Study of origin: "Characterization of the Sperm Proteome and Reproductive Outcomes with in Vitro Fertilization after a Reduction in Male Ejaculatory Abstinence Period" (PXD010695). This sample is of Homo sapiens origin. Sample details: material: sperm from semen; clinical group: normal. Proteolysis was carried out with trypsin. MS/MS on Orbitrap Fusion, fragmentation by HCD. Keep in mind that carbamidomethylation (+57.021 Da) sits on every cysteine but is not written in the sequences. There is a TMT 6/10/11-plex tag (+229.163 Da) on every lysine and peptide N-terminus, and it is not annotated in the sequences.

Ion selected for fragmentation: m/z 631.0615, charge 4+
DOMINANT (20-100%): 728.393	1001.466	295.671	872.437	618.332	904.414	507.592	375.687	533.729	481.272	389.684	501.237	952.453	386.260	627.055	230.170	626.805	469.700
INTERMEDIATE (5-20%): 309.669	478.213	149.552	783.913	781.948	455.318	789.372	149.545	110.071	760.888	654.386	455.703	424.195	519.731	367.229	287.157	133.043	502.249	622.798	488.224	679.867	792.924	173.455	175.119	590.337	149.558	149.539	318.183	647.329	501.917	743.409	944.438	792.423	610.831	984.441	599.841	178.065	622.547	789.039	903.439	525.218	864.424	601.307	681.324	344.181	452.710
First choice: HNHCCQPKPPCCIQAR, 99%
PTMs: only the fixed ones
Chemical formula: C98[13C]8H171N33[15N]2O28S4
Calculated monoisotopic mass: 2520.2125 Da
Explained intensity: 65%
Bonds covered: 11 of 15
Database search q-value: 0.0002
Protein match: Sperm mitochondrial-associated cysteine-rich protein (SMCP, P49901)
Position in protein: 55-70
Measured neutral mass: 2520.217 Da
Residues whose order the peaks leave open: P10-C11, C12-A15
Annotation: [(175.12, "y1 +R"), (647.33, "y5"), (904.41, "y7 +PC"), (452.71, "y7++"), (1001.47, "y8 +P"), (501.24, "y8++"), (679.87, "y9++ +K"), (728.39, "y10++ +P"), (792.42, "y11++ +Q"), (872.44, "y12++ +C"), (952.45, "y13++ +C"), (367.23, "b1 +H"), (481.27, "b2 +N"), (618.33, "b3 +H"), (309.67, "b3++"), (389.68, "b4++ +C"), (469.70, "b5++ +C"), (533.73, "b6++ +Q"), (760.89, "b8++ +PK"), (507.59, "b8+++"), (984.44, "y8-NH3"), (783.91, "y11-NH3++"), (601.31, "b3-NH3"), (525.22, "b6-NH3++"), (590.34, "a3"), (626.81, "precursor-NH3++++"), (455.32, "internal PK"), (743.41, "internal CQPK"), (110.07, "imm(H)"), (133.04, "imm(C(cam))"), (230.17, "cleaved tag"), (627.06, "precursor-NH3++++ M+1"), (792.92, "y11++ M+1")]